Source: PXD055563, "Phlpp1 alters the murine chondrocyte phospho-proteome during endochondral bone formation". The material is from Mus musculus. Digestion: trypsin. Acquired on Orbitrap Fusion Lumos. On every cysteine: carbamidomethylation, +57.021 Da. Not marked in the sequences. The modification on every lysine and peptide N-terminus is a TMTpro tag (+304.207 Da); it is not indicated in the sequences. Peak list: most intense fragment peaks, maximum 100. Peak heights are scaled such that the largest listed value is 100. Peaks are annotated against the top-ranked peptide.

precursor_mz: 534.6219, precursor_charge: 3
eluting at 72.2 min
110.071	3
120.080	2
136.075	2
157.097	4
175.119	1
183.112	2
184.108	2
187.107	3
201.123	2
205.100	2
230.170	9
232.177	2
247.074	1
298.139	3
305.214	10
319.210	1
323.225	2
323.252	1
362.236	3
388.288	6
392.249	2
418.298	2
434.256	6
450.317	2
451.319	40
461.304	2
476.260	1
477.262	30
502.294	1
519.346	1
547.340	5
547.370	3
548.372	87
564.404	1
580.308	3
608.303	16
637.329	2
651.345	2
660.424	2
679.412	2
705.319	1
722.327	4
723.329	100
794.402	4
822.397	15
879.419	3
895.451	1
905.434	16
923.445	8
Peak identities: 183.112 (internal VT-H2O), 201.123 (internal VT), 247.074 (internal DM), 305.214 (intact tag), 362.236 (b1), 451.319 (y1), 477.262 (b2), 548.372 (y2), 580.308 (a3), 608.303 (b3), 679.412 (y3), 705.319 (b4-H2O), 723.329 (b4), 794.402 (a5), 822.397 (b5), 895.451 (a6), 905.434 (b6-H2O), 923.445 (b6)
Rank 1: GDMDVTMPK
Assignment confidence: 99%
Formula: C56[13C]14H118N12[15N]4O21S2
Matched intensity: 81%
Backbone bonds with an ion: 8 of 8
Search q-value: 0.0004
Organism: Mus musculus
Measured neutral mass: 1600.844 Da